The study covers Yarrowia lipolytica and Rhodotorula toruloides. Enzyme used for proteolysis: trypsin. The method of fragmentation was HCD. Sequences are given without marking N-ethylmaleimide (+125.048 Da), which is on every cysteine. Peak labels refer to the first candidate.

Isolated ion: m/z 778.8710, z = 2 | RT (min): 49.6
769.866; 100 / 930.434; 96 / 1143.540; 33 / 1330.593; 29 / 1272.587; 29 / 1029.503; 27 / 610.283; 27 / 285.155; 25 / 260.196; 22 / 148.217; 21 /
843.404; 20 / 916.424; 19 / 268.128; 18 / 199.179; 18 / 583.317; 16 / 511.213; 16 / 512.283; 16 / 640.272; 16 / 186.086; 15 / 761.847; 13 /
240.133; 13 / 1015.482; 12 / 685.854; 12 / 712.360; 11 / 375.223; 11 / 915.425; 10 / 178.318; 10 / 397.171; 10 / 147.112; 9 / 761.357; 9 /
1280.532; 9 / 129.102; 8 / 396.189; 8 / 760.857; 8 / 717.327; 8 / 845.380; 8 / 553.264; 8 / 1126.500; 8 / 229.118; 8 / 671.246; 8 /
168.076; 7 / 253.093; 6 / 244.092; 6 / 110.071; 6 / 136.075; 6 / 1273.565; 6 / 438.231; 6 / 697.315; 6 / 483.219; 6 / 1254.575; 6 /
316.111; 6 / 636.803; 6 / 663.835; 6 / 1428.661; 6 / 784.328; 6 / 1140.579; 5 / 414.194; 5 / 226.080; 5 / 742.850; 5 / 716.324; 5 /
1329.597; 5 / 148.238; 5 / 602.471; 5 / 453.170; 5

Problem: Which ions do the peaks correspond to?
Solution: 147.112 = y1 +K | 260.196 = y2 +L | 375.223 = y3 +D | 512.283 = y4 +H | 583.317 = y5 +A | 712.360 = y6 +E | 843.404 = y7 +M | 930.434 = y8 +S | 1029.503 = y9 +V | 1143.540 = y10 +N | 1272.587 = y11 +E | 636.803 = y11^2+ | 1428.661 = y13 +GV | 186.086 = b2 +QG | 285.155 = b3 +V | 414.194 = b4 +E | 845.380 = b8 | 129.102 = y1-H2O | 1126.500 = y10-NH3 | 1254.575 = y11-H2O | 168.076 = b2-H2O | 268.128 = b3-NH3 | 396.189 = b4-H2O | 397.171 = b4-NH3 | 511.213 = b5-NH3 | 610.283 = b6-NH3 | 697.315 = b7-NH3 | 1280.532 = b12-NH3 | 640.272 = b12-H2O^2+ | 769.866 = p-H2O^2+ | 226.080 = int. EN-H2O | 229.118 = int. VE | 244.092 = int. EN | 253.093 = int. HD | 453.170 = int. EAHD | 110.071 = H immonium

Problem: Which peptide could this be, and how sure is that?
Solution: QGVENVSMEAHDLK (prob. 99%)

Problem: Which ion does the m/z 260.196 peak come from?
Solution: m/z 260.196 is y2: the last 2 residues (LK), charge 1+.

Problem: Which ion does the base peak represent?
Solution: m/z 769.866 corresponds to p-H2O^2+, i.e. the whole peptide after loss of water.

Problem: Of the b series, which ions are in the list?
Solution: b2, b3, b4 and b8.

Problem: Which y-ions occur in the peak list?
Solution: y1, y2, y3, y4, y5, y6, y7, y8, y9, y10, y11 and y13.